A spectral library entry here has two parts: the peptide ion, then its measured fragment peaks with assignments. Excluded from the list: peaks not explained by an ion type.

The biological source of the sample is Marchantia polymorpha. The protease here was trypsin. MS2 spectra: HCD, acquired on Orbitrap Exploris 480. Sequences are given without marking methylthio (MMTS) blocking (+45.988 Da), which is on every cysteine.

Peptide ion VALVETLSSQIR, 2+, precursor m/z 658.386
143.118 ... 18 a2
157.133 ... 4 int AL-CO
158.092 ... 3 y1-NH3
171.113 ... 51 b2
175.119 ... 13 y1
185.128 ... 6 int AL
185.165 ... 21 int LV-CO
197.128 ... 3 int TL-H2O
201.123 ... 6 int LS
213.159 ... 10 int LV
215.139 ... 3 int TL
216.098 ... 4 int SQ
229.118 ... 9 int VE
284.196 ... 47 b3
288.203 ... 4 y2
355.269 ... 5 a4
383.265 ... 3 b4
413.238 ... 4 int ALVE
503.291 ... 9 y4
590.324 ... 38 y5
703.408 ... 26 y6
804.456 ... 50 y7
915.488 ... 12 y8-H2O
933.498 ... 100 y8
1014.557 ... 4 y9-H2O
1032.566 ... 47 y9
1145.652 ... 15 y10
1216.686 ... 4 y11
Probability correct: 90%